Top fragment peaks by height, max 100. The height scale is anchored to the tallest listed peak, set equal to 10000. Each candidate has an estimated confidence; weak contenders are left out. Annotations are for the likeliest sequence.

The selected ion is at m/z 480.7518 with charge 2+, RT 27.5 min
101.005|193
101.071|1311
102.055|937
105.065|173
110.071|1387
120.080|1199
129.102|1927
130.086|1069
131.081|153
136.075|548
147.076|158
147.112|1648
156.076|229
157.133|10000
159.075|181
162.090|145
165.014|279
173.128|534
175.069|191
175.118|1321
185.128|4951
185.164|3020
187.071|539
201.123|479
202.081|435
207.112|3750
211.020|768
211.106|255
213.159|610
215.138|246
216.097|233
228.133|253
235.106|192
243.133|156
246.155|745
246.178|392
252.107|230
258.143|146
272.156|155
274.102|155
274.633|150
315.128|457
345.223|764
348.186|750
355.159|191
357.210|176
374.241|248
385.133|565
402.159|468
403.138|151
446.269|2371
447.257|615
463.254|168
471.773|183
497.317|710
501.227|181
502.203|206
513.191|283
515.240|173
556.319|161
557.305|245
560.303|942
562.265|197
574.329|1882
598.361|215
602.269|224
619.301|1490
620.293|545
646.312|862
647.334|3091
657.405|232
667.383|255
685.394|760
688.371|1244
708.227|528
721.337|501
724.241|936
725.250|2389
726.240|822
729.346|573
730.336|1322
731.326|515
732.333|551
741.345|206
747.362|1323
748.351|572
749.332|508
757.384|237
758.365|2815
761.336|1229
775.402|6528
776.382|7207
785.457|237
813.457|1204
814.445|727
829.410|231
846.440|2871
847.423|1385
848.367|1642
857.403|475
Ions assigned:
147.112: y1 +K
348.186: y4 +GSG
447.257: y5 +V
619.301: y7 +GD
748.351: y8 +Q(+0.98)
847.423: y9 +V
213.159: b2 +LV
757.384: b8
129.102: y1-H2O
130.086: y1-NH3
602.269: y7-NH3
730.336: y8-H2O
731.326: y8-NH3
829.410: y9-H2O
185.164: a2
Candidate: LVQ(+0.98)GDVGSGK
Estimated probability: 65%
Also possible: LVQGDVGSGK isolated at M+1 - 25%
Taxon: Vibrio cholerae
Probable co-eluting peptide: ALESGEQVK, 2+, precursor 480.75. Ions: b2 185.128, y3 374.241, y5 560.303, y6 647.334, y7 776.382

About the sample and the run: Sampled organism(s): Vibrio cholerae O1 biovar El Tor str. N16961. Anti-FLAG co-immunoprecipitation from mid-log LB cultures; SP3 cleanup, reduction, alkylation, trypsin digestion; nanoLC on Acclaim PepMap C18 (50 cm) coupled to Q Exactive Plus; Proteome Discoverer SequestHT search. Peptides were produced with trypsin as the protease. MS instrument: Q Exactive Plus | fragmentation: HCD.